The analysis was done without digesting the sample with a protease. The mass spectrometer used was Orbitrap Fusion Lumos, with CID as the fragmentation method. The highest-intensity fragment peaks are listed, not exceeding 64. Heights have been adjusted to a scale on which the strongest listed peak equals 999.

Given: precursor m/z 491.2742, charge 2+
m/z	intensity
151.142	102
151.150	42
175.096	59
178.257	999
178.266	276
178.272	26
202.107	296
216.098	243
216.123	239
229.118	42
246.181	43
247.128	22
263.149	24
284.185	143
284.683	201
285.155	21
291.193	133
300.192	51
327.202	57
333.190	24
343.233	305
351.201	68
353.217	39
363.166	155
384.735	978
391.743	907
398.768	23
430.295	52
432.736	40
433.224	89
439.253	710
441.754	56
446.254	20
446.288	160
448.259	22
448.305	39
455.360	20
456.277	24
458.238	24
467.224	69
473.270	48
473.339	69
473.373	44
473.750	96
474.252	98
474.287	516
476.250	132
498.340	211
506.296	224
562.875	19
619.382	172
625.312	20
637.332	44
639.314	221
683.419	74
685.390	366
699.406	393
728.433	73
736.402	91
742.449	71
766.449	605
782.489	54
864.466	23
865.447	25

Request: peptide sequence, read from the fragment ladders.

Precursor at m/z 491.2742 and 2+, hence neutral mass 980.534 Da.

y series, C-terminal end first, starting from the mass of water plus a proton (19.018):
y2 246.181: +227.163 = a gap that fits K + V (order open)
y3 343.233: +97.052 = P
y4 506.296: +163.063 = Y
y5 619.382: +113.086 = L/I
y6 766.449: +147.067 = F
Step from the final y ion to the whole peptide (MH+): 215.09 = a gap that fits N + T, or Q + S (order open)

b series from the N-terminal end, starting value H+ (1.007):
b2 216.098: +215.091 = a gap that fits N + T, or Q + S (order open)
b3 363.166: +147.068 = F
b4 476.250: +113.084 = L/I
b5 639.314: +163.064 = Y
b7 864.466: +225.152 = a gap that fits K + P (order open)
How far from the last b ion to MH+ minus water? 99.06 = V

From b 864.466, y 246.181 and the neutral mass: 128.10 = K

What the steps support is <gap 215.091>FLYPKV; they leave the rest open. Each L may be isoleucine.

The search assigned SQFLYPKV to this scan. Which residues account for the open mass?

215.091 = SQ (calculated 215.091)
Whole peptide: calculated 980.533 Da, measured 980.534.

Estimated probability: 99%
Identified fragments:
- b2, 216.10
- y2, 246.18
- y3, 343.23
- b3, 363.17
- b7^2, 432.74
- b4-H2O, 458.24
- b4, 476.25
- y4, 506.30
- y5, 619.38
- b5, 639.31
- y6, 766.45
- b7, 864.47